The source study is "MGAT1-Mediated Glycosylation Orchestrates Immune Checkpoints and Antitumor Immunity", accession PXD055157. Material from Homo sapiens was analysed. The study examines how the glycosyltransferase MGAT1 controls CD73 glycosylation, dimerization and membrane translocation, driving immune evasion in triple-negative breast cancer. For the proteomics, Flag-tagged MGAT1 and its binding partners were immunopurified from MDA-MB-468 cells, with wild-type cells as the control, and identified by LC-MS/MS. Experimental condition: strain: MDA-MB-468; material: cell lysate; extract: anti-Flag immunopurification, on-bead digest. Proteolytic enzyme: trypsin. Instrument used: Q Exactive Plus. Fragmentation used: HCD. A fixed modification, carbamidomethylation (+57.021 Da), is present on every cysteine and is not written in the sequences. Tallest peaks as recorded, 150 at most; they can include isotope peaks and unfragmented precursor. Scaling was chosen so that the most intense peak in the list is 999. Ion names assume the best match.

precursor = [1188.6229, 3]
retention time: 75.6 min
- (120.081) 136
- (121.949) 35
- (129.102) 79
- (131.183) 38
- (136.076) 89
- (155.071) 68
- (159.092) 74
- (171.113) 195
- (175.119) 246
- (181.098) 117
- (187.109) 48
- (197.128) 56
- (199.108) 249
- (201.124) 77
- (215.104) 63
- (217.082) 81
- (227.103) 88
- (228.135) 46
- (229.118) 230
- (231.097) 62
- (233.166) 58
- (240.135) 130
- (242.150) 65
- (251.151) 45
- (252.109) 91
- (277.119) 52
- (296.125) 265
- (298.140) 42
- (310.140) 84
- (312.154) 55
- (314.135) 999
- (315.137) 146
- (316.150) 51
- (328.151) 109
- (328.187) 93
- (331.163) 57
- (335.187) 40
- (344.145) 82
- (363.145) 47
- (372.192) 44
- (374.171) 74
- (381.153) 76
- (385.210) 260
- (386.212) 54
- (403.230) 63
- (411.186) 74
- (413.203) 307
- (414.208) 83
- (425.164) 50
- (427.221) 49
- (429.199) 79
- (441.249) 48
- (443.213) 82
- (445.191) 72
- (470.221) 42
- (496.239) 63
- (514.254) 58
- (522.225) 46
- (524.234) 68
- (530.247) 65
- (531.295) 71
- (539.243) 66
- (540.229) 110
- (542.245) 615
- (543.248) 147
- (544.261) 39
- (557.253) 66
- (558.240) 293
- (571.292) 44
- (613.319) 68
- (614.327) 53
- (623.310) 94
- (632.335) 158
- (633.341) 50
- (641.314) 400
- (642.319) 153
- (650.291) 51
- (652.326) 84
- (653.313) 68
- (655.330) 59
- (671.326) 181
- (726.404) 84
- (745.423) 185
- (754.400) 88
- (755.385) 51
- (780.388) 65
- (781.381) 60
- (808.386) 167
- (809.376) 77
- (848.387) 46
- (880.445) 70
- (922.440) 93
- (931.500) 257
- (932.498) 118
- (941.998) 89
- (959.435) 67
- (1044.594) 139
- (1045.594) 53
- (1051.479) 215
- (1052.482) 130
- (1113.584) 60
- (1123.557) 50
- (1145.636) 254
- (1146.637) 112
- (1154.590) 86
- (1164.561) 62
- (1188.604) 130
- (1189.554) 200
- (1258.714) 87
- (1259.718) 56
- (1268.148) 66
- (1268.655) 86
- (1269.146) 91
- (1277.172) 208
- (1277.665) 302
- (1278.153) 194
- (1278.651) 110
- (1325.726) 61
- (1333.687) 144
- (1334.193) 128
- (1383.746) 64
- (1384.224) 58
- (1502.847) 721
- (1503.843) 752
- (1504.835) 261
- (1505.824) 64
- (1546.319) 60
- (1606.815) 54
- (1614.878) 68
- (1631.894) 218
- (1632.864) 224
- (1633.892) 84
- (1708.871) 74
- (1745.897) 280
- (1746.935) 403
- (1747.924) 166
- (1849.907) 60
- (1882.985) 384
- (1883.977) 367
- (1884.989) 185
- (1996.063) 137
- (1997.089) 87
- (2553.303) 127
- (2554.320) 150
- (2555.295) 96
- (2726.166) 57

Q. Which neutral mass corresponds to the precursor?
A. 3562.847 Da. Working: subtract the proton mass 1.00728 from the m/z, then multiply by 3.

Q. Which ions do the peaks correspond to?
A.
y1 +R 175.119
y3 +VE 403.230
y4 +Q 531.295
y5 +T 632.335
y6 +L 745.423
y7 +W 931.500
y8 +L 1044.594
y9 +T 1145.636
y10 +L 1258.714
y12 +PF 1502.847
y13 +E 1631.894
y14 +N 1745.897
y15 +H 1882.985
y15²⁺ 941.998
y16 +I 1996.063
y18²⁺ +TE 1113.584
y21 +PTE 2553.303
y21²⁺ 1277.172
y22²⁺ +L 1333.687
y4-NH3 514.254
y13-NH3 1614.878
y21-H2O²⁺ 1268.148
b3-H2O 240.135
b7-H2O 652.326
b8-H2O 781.381
b9-H2O 880.445
internal PTD-H2O 296.125
internal TDV-H2O 298.140
internal PTE-H2O 310.140
internal PTD 314.135
internal TDV 316.150
internal PTE 328.151
internal VEV 328.187
internal DVE 344.145
internal HNE-H2O 363.145
internal EPF 374.171
internal HNE 381.153
internal PTDV 413.203
internal IPTD 427.221
internal PTET 429.199
internal DVEV 443.213
internal TDVE 445.191
internal PTDVE 542.245
internal PTETE 558.240
internal PTDVEV 641.314
internal PTETEI 671.326
imm(F) 120.081
imm(W) 159.092
internal PTD+i 315.137
internal PTDV+i 414.208
internal PTDVE+i 543.248
y5+i 633.341
internal PTDVEV+i 642.319
y7+i 932.498
y8+i 1045.594
y9+i 1146.637
y10+i 1259.718
y21-H2O²⁺+i 1268.655
y21-H2O²⁺+2i 1269.146
y21²⁺+i 1277.665
y22²⁺+i 1334.193
y12+i 1503.843
y12+2i 1504.835
y15+i 1883.977
y15+2i 1884.989
y21+i 2554.320

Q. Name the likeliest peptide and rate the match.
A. GSIPTDVEVLPTETEIHNEPFLTLWLTQVER
Estimated confidence: very high, 99%